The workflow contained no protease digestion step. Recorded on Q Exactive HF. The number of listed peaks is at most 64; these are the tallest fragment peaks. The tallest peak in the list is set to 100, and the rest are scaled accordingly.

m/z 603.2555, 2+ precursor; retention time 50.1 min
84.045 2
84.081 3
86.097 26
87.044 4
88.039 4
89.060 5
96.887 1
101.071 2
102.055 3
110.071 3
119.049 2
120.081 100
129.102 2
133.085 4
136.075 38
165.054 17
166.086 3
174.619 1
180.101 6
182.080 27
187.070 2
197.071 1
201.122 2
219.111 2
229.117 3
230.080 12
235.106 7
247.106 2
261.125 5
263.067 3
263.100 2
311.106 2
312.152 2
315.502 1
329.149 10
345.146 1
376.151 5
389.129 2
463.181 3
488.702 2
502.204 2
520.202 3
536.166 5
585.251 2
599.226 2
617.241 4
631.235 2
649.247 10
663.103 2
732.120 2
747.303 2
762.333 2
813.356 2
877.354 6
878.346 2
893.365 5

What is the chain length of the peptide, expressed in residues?
Number of residues: 10.

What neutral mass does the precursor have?
Applying (m/z − 1.00728) × 2 yields 1204.496 Da.

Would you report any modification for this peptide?
Yes. Reportable: oxidation on M2.

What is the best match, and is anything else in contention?
IM(+15.99)DSGELDFY
Est. probability: 0.99

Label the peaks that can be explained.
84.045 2 imm E-H2O
84.081 3 unassigned
86.097 26 imm L/I
87.044 4 unassigned
88.039 4 imm D
89.060 5 unassigned
96.887 1 unassigned
101.071 2 unassigned
102.055 3 imm E
110.071 3 unassigned
119.049 2 unassigned
120.081 100 imm F
129.102 2 unassigned
133.085 4 unassigned
136.075 38 imm Y
165.054 17 unassigned
166.086 3 unassigned
174.619 1 unassigned
180.101 6 unassigned
182.080 27 y1
187.070 2 internal GE
197.071 1 unassigned
201.122 2 internal LD-CO
219.111 2 unassigned
229.117 3 internal LD
230.080 12 unassigned
235.106 7 internal DF-CO
247.106 2 unassigned
261.125 5 b2
263.067 3 internal M(+15.99)D
263.100 2 internal DF
311.106 2 unassigned
312.152 2 b3-CH4SO
315.502 1 unassigned
329.149 10 y2
345.146 1 unassigned
376.151 5 b3
389.129 2 internal DSGE
463.181 3 b4
488.702 2 unassigned
502.204 2 unassigned
520.202 3 b5
536.166 5 unassigned
585.251 2 b6-CH4SO
599.226 2 unassigned
617.241 4 unassigned
631.235 2 b6-H2O
649.247 10 b6
663.103 2 unassigned
732.120 2 unassigned
747.303 2 unassigned
762.333 2 b7
813.356 2 b8-CH4SO
877.354 6 b8
878.346 2 unassigned
893.365 5 unassigned

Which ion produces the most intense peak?
m/z 120.081 is assigned as imm F, that is, the immonium ion of phenylalanine.